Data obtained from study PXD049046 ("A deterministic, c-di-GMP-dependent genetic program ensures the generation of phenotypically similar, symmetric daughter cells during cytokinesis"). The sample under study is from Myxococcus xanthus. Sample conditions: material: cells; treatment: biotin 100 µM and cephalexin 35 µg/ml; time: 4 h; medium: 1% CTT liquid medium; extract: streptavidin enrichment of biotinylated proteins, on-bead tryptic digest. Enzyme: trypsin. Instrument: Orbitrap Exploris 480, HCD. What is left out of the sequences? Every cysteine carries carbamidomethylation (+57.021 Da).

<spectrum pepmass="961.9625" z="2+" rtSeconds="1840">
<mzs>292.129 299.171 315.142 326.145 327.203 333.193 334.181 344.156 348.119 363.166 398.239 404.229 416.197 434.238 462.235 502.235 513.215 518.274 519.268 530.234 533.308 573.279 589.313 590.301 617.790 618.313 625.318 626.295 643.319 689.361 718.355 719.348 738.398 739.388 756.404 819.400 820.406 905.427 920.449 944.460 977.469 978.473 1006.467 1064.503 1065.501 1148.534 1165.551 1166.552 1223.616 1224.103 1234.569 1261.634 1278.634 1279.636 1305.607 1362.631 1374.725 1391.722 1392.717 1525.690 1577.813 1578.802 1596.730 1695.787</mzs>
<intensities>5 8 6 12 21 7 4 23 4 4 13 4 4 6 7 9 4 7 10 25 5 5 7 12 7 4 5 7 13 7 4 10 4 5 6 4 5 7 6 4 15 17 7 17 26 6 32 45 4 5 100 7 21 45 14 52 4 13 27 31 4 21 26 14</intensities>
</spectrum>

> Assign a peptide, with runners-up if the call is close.
  VQVAYGAPMTWAELCAR 98%

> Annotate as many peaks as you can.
{"292.129": "AYG internal", "299.171": "QVA internal", "327.203": "b3", "363.166": "AYGA internal", "398.239": "b4", "462.235": "QVAY internal", "519.268": "y4", "617.790": "y10++", "689.361": "b7", "719.348": "y6", "905.427": "y7", "1006.467": "y8", "1234.569": "y10", "1305.607": "y11", "1362.631": "y12", "1525.690": "y13", "1596.730": "y14", "1695.787": "y15"}